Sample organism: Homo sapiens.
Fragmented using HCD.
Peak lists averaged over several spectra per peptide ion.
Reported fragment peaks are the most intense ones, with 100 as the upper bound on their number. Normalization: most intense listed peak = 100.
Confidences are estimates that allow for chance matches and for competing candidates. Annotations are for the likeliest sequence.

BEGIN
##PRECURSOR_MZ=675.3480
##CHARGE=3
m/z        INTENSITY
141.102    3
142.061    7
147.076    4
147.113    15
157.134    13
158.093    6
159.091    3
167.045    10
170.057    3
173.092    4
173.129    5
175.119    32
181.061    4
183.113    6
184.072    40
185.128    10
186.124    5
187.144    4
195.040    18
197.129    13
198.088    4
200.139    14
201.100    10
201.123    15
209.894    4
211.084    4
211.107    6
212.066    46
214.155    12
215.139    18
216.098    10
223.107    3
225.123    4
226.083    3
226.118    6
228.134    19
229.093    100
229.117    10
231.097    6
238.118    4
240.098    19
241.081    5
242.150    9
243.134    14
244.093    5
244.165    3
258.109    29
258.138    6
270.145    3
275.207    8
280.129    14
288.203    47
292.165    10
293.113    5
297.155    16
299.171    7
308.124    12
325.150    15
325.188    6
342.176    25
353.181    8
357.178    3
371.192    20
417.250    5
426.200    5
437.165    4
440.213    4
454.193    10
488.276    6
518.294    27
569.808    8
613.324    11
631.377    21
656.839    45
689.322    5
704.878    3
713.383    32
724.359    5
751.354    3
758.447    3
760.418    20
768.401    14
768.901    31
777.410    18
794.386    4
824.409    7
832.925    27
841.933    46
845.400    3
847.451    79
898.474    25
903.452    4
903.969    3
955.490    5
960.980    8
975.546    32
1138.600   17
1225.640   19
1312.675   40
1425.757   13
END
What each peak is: 175.12 y1, 288.20 y2, 518.29 y4, 631.38 y5, 760.42 y6, 847.45 y7, 975.55 y8, 488.28 y8^2, 1138.60 y9, 569.81 y9^2, 1225.64 y10, 613.32 y10^2, 1312.68 y11, 656.84 y11^2, 1425.76 y12, 713.38 y12^2, 777.41 y13^2, 841.93 y14^2, 898.47 y15^2, 955.49 y16^2, 229.09 b2, 342.18 b3, 158.09 y1-NH3, 768.40 y13-H2O^2, 768.90 y13-NH3^2, 832.93 y14-H2O^2, 211.08 b2-H2O, 212.07 b2-NH3, 325.15 b3-NH3, 454.19 b4-NH3, 201.10 a2, 173.13 IS-CO internal, 183.11 IS-H2O internal, 187.14 IT-CO internal, 197.13 IT-H2O internal, 200.14 NI-CO internal, 201.12 IS internal, 214.16 QI-CO internal, 215.14 IT internal, 225.12 IE-H2O internal, 228.13 NI internal, 231.10 TE internal, 240.10 EQ-H2O internal, 242.15 QI internal, 243.13 IE internal, 258.11 EQ internal, 292.17 YK internal, 353.18 IEQ-H2O internal, 357.18 NIE internal, 371.19 IEQ internal
Likeliest peptide: NNIEQISSYKSEITELR
Estimated confidence: high, 99%
Elemental formula: C86H142N24O32; Calculated monoisotopic mass: 2023.0222 Da; Intensity explained: 76%; Cleavages seen: 15 of 16; Organism: Homo sapiens; Stretches of unproven order: T14-E15